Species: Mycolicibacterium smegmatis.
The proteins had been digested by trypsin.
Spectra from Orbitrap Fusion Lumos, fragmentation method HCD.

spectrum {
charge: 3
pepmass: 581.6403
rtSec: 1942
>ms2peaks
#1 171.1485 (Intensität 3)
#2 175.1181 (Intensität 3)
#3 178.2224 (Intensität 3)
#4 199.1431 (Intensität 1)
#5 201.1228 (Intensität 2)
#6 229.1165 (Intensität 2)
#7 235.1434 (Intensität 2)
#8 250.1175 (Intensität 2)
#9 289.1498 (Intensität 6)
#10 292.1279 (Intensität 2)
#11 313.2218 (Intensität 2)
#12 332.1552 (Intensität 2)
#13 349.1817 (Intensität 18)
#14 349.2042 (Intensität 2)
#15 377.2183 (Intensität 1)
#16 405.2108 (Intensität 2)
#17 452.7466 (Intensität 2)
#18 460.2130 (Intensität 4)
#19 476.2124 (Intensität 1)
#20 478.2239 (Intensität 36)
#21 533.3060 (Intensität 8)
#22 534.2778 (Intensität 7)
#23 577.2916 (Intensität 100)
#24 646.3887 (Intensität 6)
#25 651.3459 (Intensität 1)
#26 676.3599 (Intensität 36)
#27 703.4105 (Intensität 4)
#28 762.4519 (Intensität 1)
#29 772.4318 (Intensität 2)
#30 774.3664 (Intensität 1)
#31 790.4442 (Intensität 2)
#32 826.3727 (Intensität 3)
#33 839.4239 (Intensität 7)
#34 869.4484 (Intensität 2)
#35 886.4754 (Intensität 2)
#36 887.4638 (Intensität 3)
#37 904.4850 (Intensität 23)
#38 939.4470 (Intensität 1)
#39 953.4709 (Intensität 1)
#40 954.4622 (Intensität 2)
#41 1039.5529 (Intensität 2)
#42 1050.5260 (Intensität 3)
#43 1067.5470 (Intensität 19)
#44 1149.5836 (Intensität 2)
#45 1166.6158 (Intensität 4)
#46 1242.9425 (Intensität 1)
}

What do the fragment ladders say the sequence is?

The precursor at m/z 581.6403, charge 3+, has a neutral mass of 1741.899 Da.

y ions, from the C-terminus, starting at water plus a proton (19.018):
y1 175.1181: +156.1003 = R
y3 349.1817: +174.0636 = a gap consistent with S + S
y4 478.2239: +129.0422 = E
y5 577.2916: +99.0677 = V
y6 676.3599: +99.0683 = V
y7 839.4239: +163.0640 = Y
y8 953.4709: +114.0470 = N
Gap from the last y ion to MH+: 789.44 = a stretch that the mass alone does not identify

From a start of one proton (1.007), the b ions read from the N-terminal end:
b ion 313.2218: +312.2145 = a gap consistent with R + R
b ion 533.3060: +220.0842 = maybe G + Y; order not shown
b ion 646.3887: +113.0827 = L/I
b ion 703.4105: +57.0218 = G
b ion 790.4442: +87.0337 = S
b ion 904.4850: +114.0408 = N
b ion 1067.5470: +163.0620 = Y
b ion 1166.6158: +99.0688 = V

Combined: (312.2145 Da)(220.0842 Da)LGSNYVVE(174.0636 Da)R. These steps give only the mass of each gap. L = Leu or Ile.

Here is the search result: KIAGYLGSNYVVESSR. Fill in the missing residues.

The gap of 312.2145 is KIA, calculated 312.216.
The gap of 220.0842 is GY, calculated 220.085.
The gap of 174.0636 is SS, calculated 174.064.
The whole peptide comes to 1741.900 Da, against 1741.899 measured.

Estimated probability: 0.99
Ions assigned: 175.1181 = y1, 349.1817 = y3, 478.2239 = y4, 577.2916 = y5, 289.1498 = y5 2+, 676.3599 = y6, 839.4239 = y7, 953.4709 = y8, 313.2218 = b3, 533.3060 = b5, 646.3887 = b6, 703.4105 = b7, 790.4442 = b8, 904.4850 = b9, 452.7466 = b9 2+, 1067.5470 = b10, 534.2778 = b10 2+, 1166.6158 = b11, 332.1552 = y3-NH3, 460.2130 = y4-H2O, 772.4318 = b8-H2O, 886.4754 = b9-H2O, 887.4638 = b9-NH3, 1050.5260 = b10-NH3, 1149.5836 = b11-NH3, 762.4519 = a8, 1039.5529 = a10, 171.1485 = int(VV-CO), 199.1431 = int(VV), 201.1228 = int(VE-CO), 229.1165 = int(VE), 292.1279 = int(AGY), 405.2108 = int(IAGY)